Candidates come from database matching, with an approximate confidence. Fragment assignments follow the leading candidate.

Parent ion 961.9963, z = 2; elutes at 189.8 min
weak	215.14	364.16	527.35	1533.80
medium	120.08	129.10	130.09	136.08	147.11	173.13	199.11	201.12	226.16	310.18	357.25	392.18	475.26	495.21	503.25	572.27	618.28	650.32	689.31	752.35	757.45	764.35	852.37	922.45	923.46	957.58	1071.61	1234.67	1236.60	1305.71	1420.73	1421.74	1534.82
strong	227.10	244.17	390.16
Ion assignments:
147.11 y1 +K
244.17 y2 +P
357.25 y3 +L
527.35 y5 +AV
757.45 y7 +TE
1071.61 y10 +NSL
1234.67 y11 +Y
1305.71 y12 +A
1420.73 y13 +D
1533.80 y14 +L
227.10 b2 +PE
390.16 b3 +Y
503.25 b4 +L
618.28 b5 +D
689.31 b6 +A
852.37 b7 +Y
129.10 y1-H2O
130.09 y1-NH3
226.16 y2-H2O
199.11 a2
173.13 int. SL-CO
201.12 int. SL
215.14 int. LT
392.18 int. YLD
136.08 imm(Y)
1421.74 y13 M+1
Rank 1: PEYLDAYNSLTEAVLPK
Conf.: high
Modifications: none; Precursor mass error: +5.6 ppm; Backbone bonds with an ion: 11 of 16; Protein match: Protein NipSnap homolog 1 (NIPSNAP1, Q9BPW8); Protein positions: 81-97; Protein's organism: Homo sapiens; Observed mass: 1921.978 Da

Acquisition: The biological material was derived from Homo sapiens. Conditions of this sample: method: Q Exactive, LC-MS/MS. The digest was prepared with trypsin. Dissociation method: HCD.